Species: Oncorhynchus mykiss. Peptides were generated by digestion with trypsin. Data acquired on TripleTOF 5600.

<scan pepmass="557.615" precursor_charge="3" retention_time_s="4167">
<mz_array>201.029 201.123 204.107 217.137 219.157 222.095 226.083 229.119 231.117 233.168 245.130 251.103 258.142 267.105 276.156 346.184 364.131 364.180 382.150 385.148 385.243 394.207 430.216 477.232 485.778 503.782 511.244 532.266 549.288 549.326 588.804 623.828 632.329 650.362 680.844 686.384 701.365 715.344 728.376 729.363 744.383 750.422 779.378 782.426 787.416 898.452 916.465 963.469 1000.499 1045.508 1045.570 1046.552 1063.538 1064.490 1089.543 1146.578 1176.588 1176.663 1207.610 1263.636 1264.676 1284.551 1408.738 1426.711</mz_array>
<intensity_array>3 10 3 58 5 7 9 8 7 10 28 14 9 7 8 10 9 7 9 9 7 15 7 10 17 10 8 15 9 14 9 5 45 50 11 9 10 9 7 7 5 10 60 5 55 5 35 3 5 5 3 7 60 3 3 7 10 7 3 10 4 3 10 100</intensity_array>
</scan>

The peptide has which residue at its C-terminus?
Arginine, symbol R.

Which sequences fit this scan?
IMYSIFEHTFQVR
Conf.: 0.99
Not ruled out: none

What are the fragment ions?
1426.711 is y(11), 1063.538 is y(8), 779.378 is y(12)++, 217.137 is a(2), 787.416 is y(6), 650.362 is y(5), 632.329 is y(10)++, 916.465 is y(7), 245.130 is b(2), 394.207 is y(6)++, 532.266 is y(8)++, 251.103 is YS internal, 1263.636 is y(10), 477.232 is SIFE internal, 201.123 is SI internal, 588.804 is y(9)++, 511.244 is b(8)++, 898.452 is y(7)-H2O, 1045.508 is y(8)-H2O

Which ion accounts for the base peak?
Peak at m/z 1426.711, assigned y(11): the last 11 residues (YSIFEHTFQVR), charge 1+.